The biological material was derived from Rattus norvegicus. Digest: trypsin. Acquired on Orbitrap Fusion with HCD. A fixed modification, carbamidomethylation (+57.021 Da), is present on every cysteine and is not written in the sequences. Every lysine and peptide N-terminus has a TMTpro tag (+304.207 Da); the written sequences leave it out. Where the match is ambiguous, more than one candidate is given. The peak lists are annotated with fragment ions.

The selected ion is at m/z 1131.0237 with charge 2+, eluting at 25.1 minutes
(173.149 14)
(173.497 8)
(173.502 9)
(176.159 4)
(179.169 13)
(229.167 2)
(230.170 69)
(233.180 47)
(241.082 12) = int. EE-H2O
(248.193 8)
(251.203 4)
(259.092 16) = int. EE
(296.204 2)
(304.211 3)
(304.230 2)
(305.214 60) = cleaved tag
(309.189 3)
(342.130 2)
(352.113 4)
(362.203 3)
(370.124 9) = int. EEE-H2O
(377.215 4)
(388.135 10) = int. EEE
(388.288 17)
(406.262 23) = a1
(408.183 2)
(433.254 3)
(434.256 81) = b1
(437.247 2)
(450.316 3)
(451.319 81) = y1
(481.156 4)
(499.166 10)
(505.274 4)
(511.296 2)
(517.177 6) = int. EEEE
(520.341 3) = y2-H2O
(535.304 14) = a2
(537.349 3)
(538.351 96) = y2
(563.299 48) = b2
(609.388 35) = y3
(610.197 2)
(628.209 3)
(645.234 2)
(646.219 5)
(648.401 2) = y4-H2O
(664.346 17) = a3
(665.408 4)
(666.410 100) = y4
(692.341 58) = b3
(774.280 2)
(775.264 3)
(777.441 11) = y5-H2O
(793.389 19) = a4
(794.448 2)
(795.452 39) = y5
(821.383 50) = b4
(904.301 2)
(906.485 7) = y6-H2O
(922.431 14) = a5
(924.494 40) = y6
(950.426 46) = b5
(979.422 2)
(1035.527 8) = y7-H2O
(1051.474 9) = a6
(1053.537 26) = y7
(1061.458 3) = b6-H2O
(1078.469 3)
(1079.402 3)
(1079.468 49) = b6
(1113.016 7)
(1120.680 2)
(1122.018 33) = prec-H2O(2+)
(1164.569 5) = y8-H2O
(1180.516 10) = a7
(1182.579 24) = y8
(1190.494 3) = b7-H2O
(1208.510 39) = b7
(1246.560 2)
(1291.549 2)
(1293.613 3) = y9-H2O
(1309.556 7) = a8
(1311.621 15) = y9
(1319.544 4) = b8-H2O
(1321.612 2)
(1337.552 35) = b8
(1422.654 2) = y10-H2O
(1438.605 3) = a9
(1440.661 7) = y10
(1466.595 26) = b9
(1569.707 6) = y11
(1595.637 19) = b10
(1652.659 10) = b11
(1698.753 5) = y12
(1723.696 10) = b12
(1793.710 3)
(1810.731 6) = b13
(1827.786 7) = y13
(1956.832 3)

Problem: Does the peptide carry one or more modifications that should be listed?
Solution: Negative.

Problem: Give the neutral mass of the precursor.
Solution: 2260.033 Da, found by subtracting 1.00728 from the m/z and multiplying the difference by 2.

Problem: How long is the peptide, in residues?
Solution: 14 amino acid residues.

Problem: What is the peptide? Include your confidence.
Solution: EEEEEEEEEEGASK
Probability: 99%
Close rivals: none

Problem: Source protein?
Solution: Alpha-internexin (Ina, P23565), residues 449 to 462.

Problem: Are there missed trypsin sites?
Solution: No missed sites.

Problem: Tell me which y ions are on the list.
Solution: y1, y2, y3, y4, y5, y6, y7, y8, y9, y10, y11, y12 and y13.